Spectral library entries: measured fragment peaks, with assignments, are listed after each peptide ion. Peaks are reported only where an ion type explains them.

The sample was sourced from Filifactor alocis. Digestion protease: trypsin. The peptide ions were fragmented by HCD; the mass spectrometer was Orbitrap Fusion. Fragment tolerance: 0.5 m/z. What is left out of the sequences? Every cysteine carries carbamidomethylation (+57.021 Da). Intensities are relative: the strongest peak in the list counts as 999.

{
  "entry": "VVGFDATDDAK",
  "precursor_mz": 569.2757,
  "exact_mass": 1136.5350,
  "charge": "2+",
  "peaks": {"939.30": [999, "y9"], "171.07": [744, "a2"], "940.28": [437, "y9 isotope"], "199.04": [312, "b2"], "620.28": [169, "y6"], "275.10": [134, "y5 2+"], "735.25": [128, "y7"], "1038.45": [92, "y10"], "147.13": [79, "y1"], "256.03": [70, "b3"], "549.20": [69, "y5"], "448.14": [64, "y4"], "218.09": [55, "y2"], "736.20": [50, "y7 isotope"], "333.05": [44, "y3"], "882.40": [40, "y8"], "1039.39": [40, "y10 isotope"], "403.08": [33, "b4"], "375.19": [28, "a4"]}
}
Probability: 0.99

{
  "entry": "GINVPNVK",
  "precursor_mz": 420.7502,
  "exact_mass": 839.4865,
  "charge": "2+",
  "peaks": {"457.26": [999, "y4"], "143.05": [824, "a2"], "458.25": [233, "y4 isotope"], "670.44": [203, "y6"], "171.05": [157, "b2"], "147.09": [117, "y1"], "285.13": [110, "b3"], "556.21": [82, "y5"], "246.16": [72, "y2"], "653.30": [66, "y6-NH3"], "360.18": [42, "y3"]}
}
Probability: 0.99

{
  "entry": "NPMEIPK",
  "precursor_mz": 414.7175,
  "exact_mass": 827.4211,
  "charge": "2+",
  "peaks": {"244.10": [999, "y2"], "357.51": [684, "y6 2+"], "617.29": [262, "y5"], "146.99": [231, "y1"], "486.27": [190, "y4"], "226.13": [159, "y2-H2O"], "468.23": [137, "y4-H2O"], "309.09": [132, "y5 2+"], "195.07": [99, "b2-NH3"], "326.00": [85, "b3-NH3"], "184.09": [84, "a2"], "618.29": [83, "y5 isotope"], "212.08": [76, "b2"], "487.35": [51, "y4 isotope"]}
}
Probability: 0.99

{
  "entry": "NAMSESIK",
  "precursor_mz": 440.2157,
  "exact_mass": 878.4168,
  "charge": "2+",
  "peaks": {"157.99": [999, "a2"], "694.30": [868, "y6"], "563.26": [679, "y5"], "347.12": [487, "y3"], "186.01": [469, "b2"], "695.31": [346, "y6 isotope"], "147.07": [326, "y1"], "317.10": [210, "b3"], "260.08": [200, "y2"], "300.06": [195, "b3-NH3"], "765.26": [124, "y7"], "476.15": [119, "y4"]}
}
Probability: 0.99

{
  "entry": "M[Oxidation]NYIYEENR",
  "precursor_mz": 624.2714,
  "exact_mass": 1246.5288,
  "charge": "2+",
  "peaks": {"710.25": [999, "y5"], "262.05": [475, "b2"], "425.12": [463, "b3"], "823.36": [344, "y6"], "493.83": [324, "y7 2+"], "986.42": [308, "y7"], "711.35": [213, "y5 isotope"], "547.08": [191, "y4"], "615.39": [164, "p-H2O 2+"], "987.36": [155, "y7 isotope"], "418.03": [131, "y3"], "693.22": [109, "y5-NH3"], "175.12": [99, "y1"], "426.09": [97, "b3 isotope"], "244.10": [96, "b2-H2O"]}
}
Probability: 0.99

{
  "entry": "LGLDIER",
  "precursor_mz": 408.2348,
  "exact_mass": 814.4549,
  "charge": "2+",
  "peaks": {"702.34": [999, "y6"], "703.32": [469, "y6 isotope"], "532.22": [461, "y4"], "417.20": [442, "y3"], "645.27": [282, "y5"], "175.11": [264, "y1"], "171.04": [144, "b2"], "533.19": [131, "y4 isotope"], "143.12": [118, "a2"], "646.32": [105, "y5 isotope"], "286.17": [97, "y2-H2O"], "418.27": [95, "y3 isotope"], "304.17": [69, "y2"], "371.24": [33, "a4"], "685.34": [30, "y6-NH3"], "157.98": [26, "y1-NH3"]}
}
Probability: 0.99